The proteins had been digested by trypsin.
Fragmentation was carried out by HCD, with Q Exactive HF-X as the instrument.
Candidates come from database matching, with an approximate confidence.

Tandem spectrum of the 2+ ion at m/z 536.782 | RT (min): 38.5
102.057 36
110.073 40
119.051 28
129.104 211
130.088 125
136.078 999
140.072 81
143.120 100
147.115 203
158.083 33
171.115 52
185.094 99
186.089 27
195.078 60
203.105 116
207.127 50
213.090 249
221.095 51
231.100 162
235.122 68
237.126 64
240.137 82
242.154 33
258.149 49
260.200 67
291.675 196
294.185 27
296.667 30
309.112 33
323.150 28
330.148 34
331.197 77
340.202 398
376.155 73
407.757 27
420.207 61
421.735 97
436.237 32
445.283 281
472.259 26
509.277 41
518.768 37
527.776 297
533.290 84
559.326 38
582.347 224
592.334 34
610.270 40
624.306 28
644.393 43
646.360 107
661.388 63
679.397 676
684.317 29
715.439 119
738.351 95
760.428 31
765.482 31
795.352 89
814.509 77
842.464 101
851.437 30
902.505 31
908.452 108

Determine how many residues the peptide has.
Number of residues: 9.

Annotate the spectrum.
147.12,y1+
260.20,y2+
445.28,y4+
582.35,y5+
291.68,y5++
679.40,y6+
340.20,y6++
842.46,y7+
421.74,y7++
472.26,y8++
231.10,b2+
129.10,y1-H2O+
130.09,y1-NH3+
213.09,b2-H2O+
376.16,b3-H2O+
610.27,b5-H2O+
795.35,b7-H2O+
102.06,a1+
203.11,a2+
527.78,precursor-H2O++
186.09,internal GQ
207.13,internal PH-CO
235.12,internal PH
242.15,internal QL
323.15,internal HGQ
420.21,internal PHGQ
436.24,internal HGQL
533.29,internal PHGQL
110.07,imm H
136.08,imm Y

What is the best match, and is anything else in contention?
ETYPHGQLK
P(correct): 99%

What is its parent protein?
2,3-bisphosphoglycerate-independent phosphoglycerate mutase (gpmI, A0A2R7ZYQ7, Carnobacterium divergens), residues 38 to 46; number of other genes with the same peptide: 1.

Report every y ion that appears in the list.
y1, y2, y4, y5, y6, y7 and y8.

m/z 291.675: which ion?
The peak at m/z 291.675 belongs to y5++, i.e. the last 5 residues (HGQLK), charge 2+.

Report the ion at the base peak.
m/z 136.078 is due to imm Y, that is, the immonium ion of tyrosine.